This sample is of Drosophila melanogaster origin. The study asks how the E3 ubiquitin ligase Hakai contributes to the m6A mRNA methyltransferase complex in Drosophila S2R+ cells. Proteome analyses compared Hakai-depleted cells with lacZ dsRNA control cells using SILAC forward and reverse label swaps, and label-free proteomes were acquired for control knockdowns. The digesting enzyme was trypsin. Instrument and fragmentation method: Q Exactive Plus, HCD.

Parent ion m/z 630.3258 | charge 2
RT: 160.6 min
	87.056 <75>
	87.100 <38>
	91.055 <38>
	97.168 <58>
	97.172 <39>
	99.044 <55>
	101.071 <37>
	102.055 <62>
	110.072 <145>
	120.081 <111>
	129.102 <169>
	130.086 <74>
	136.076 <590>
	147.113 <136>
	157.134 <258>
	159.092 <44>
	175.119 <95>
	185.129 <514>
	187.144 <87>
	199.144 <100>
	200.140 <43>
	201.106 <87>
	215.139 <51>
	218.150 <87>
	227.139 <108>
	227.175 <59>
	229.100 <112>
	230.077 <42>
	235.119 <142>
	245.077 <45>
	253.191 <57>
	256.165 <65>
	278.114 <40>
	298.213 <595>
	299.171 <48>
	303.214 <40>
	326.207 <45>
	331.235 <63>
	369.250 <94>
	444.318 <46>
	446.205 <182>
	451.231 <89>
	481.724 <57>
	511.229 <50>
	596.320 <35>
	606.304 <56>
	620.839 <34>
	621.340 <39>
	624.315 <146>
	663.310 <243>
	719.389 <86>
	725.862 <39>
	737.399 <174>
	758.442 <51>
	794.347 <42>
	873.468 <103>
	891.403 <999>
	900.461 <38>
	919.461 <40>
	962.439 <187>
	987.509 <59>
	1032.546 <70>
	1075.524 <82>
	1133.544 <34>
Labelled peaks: y1 +R at 175.119, y3 +FE at 451.231, y5 +PD at 663.310, y6 +M at 794.347, y7 +P at 891.403, y7^2 at 446.205, y8 +A at 962.439, y8^2 at 481.724, y9 +L at 1075.524, b2 +AL at 185.129, b3 +L at 298.213, b4 +A at 369.250, a2 at 157.134, PM-CO internal at 201.106, LL internal at 227.175, PM internal at 229.100, immonium E at 102.055, immonium F at 120.081
Proposed sequence: ALLAPMPDFER, 99%
PTMs: none | Bond coverage: 7 of 10 | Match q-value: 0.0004 | Protein's organism: Drosophila melanogaster | Neutral mass: 1258.637 Da | Residues the ladder does not order: A1-L2, P7-D8, F9-E10